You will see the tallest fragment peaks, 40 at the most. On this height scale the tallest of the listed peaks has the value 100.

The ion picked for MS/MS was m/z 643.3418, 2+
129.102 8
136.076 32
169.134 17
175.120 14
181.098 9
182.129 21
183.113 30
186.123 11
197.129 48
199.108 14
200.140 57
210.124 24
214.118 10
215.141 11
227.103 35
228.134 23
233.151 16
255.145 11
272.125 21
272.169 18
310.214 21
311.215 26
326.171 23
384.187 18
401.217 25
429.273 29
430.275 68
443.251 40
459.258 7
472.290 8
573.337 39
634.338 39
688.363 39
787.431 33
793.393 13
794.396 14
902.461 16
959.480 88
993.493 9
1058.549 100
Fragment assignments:
175.120  y1 +R
272.169  y2 +P
472.290  y4 +SL
573.337  y5 +T
688.363  y6 +D
787.431  y7 +V
902.461  y8 +D
959.480  y9 +G
1058.549  y10 +V
228.134  b2 +QV
255.145  y2-NH3
210.124  b2-H2O
200.140  a2
634.338  parent-H2O++
272.125  int. VGD
Assignment: QVVGDVDTSLPR
Assignment confidence: 99%
PTMs: none
Share of listed intensity explained: 49%
Bonds covered: 9 of 11
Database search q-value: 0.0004
Protein's organism: Danio rerio
Order taken from the database: Q1-V2, S9-L10

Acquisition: Sample from Danio rerio. The sample: material: gut; genotype: wild type. Proteolysis: trypsin. Measured on Orbitrap Exploris 480 (HCD).